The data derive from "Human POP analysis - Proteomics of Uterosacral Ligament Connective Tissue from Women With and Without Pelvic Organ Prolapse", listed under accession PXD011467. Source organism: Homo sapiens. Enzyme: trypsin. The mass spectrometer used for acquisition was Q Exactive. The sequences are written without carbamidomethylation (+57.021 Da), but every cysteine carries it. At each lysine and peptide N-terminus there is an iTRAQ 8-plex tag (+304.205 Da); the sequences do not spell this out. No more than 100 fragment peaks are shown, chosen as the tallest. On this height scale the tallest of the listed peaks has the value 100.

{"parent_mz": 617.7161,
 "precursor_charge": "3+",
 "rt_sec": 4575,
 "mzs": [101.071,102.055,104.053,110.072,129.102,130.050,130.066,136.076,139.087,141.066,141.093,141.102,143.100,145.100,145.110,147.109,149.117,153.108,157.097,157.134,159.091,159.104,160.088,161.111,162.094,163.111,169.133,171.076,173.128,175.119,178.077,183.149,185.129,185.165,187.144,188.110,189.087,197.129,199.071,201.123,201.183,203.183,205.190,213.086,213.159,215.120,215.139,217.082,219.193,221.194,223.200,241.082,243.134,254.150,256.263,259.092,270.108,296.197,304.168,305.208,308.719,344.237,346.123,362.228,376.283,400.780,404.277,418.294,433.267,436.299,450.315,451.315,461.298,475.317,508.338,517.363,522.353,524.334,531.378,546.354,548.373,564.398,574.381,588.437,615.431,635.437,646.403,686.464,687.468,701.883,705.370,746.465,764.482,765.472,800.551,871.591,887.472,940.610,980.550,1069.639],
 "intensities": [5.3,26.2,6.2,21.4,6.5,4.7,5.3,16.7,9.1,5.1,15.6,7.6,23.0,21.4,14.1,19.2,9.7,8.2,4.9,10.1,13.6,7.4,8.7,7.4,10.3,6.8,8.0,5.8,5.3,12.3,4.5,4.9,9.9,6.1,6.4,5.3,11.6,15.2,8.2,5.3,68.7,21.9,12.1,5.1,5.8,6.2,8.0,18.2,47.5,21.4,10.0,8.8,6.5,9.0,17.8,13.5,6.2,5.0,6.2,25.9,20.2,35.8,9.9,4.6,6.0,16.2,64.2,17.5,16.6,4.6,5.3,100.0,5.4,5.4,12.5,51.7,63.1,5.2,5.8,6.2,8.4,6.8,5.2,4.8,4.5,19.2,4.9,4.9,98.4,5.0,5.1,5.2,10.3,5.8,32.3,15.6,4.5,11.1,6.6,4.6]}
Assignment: VLVALASEELAK
Match confidence: 99%
Mods: only the fixed ones
Calculated mass: 1850.1338 Da
Mass error: -4.0 ppm
Intensity explained: 36%
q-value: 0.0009
Protein match: Extended synaptotagmin-2 (ESYT2, A0FGR8)
Species: Homo sapiens
Precursor neutral mass: 1850.126 Da
What each peak is: 451.315 = y1 | 522.353 = y2 | 635.437 = y3 | 764.482 = y4 | 980.550 = y6 | 404.277 = b1 | 517.363 = b2 | 687.468 = b4 | 800.551 = b5 | 871.591 = b6 | 746.465 = y4-H2O | 940.610 = b7-H2O | 376.283 = a1 | 588.437 = a3 | 346.123 = int. SEE | 102.055 = Imm-E